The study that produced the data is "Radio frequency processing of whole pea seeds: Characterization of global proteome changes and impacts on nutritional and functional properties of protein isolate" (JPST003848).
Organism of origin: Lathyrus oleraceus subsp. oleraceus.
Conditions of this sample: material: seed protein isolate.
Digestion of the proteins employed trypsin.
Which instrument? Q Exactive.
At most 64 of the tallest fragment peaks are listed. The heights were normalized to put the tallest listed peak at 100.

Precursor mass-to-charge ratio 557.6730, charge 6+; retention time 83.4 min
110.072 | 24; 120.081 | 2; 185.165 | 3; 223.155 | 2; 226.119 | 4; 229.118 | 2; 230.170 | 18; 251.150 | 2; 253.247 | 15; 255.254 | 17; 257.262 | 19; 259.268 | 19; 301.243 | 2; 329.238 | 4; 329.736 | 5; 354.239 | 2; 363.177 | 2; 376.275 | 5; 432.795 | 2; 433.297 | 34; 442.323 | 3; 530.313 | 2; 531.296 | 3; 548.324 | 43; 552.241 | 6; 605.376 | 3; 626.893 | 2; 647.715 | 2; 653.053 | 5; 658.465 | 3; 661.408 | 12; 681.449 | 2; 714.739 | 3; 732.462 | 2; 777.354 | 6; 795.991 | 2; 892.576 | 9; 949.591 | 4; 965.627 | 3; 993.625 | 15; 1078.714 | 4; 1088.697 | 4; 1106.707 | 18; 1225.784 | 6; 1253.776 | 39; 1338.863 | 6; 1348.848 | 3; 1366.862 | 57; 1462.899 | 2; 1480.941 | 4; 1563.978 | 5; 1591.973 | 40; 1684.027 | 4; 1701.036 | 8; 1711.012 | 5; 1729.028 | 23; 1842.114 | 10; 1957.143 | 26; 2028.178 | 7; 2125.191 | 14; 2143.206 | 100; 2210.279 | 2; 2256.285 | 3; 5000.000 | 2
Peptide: [TMT6plex]-AK[TMT6plex]PHTIFLPQHIDADLILVVLN[Deamidated]GK[TMT6plex]
Match confidence: 0.99
Not ruled out: none
Elemental formula: C148[13C]12H261N34[15N]3O39
Precursor error: +1.6 ppm
Cleavages seen: 18 of 23
Measured neutral mass: 3339.994 Da
Residues the ladder does not order: A1-K2, P3-H4, I17-V20
Peak annotations:
ion	m/z
b15+	2143.21
b8+	1366.86
y3+	548.32
b10+	1591.97
b7+	1253.78
y2+	433.30
b13+	1957.14
immonium H	110.07
b11+	1729.03
tag ion	230.17
b6+	1106.71
b5+	993.63
b15-H2O+	2125.19
y4+	661.41
b12+	1842.11
b4+	892.58
a11+	1701.04
b14+	2028.18
a8+	1338.86
a7+	1225.78
a10+	1563.98
b13+++	653.05
y1+	376.28
b11-H2O+	1711.01
b2++	329.74
int PQ	226.12
a6+	1078.71
b6-H2O+	1088.70
b16+	2256.29
b8-H2O+	1348.85
a5+	965.63
b2+	658.47
y3-NH3+	531.30
y3-H2O+	530.31
int PQH	363.18
int HI-CO	223.16
b9++	732.46
immonium F	120.08
int HI	251.15
int ID	229.12